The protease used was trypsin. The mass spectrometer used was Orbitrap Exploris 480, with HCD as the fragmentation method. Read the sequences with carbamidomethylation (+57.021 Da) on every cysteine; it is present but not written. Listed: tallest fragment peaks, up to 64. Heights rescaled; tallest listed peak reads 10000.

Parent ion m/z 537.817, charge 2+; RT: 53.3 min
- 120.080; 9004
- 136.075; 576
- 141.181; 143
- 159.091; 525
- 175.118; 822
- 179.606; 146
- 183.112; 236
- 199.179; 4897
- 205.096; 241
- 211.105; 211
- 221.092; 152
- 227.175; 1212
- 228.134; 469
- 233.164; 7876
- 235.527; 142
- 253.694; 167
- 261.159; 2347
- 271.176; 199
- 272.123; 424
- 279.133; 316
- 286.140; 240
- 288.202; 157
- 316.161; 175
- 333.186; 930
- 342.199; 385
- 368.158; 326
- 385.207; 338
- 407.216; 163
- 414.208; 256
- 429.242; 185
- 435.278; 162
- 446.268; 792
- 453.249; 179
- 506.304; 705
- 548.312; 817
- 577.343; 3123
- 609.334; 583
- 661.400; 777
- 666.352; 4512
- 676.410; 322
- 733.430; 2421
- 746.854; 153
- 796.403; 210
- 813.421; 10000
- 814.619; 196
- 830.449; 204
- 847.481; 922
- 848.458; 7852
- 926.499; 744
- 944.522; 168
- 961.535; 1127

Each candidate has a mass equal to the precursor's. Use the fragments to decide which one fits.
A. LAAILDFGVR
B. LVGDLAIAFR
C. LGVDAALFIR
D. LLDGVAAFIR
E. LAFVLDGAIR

D: LLDGVAAFIR. Matched b and y ions by option: 2 for A, 5 for B, 5 for C, 10 for D and 3 for E.

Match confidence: 99%
Peaks accounted for: [(120.08, "imm. F"), (175.12, "y1"), (199.18, "a2"), (227.18, "b2"), (228.13, "int. GVA"), (233.16, "int. FI-28"), (261.16, "int. FI"), (271.18, "y2-17"), (272.12, "int. DGV"), (286.14, "int. LDG"), (288.20, "y2"), (342.20, "b3"), (385.21, "int. LDGV"), (506.30, "y4"), (577.34, "y5"), (676.41, "y6"), (733.43, "y7"), (830.45, "y8-18"), (848.46, "y8"), (944.52, "y9-17"), (961.54, "y9")]